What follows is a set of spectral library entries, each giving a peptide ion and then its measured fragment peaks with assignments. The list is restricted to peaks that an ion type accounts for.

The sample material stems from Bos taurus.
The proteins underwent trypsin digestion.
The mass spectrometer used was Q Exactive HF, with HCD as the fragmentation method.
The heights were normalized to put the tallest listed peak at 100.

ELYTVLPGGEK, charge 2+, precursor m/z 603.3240
147.113	53	y1
215.138	68	a2
243.134	32	b2
244.092	19	internal-GGE
487.250	100	y5
600.338	50	y6
699.403	33	y7
800.451	53	y8
963.513	40	y9
Estimated probability: 99%

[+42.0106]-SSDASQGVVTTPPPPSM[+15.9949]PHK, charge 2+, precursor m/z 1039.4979
332.108	10	b3
403.145	28	b4
490.172	10	b5
675.256	50	b7
757.298	9	b8-NH3
774.330	42	b8
809.397	9	y7
873.394	11	b9
906.464	14	y8
939.507	28	y9-CH4SO
1003.505	100	y9
1104.548	17	y10
1141.594	10	y11-CH4SO
1205.602	24	y11
1304.660	21	y12
Estimated probability: 99%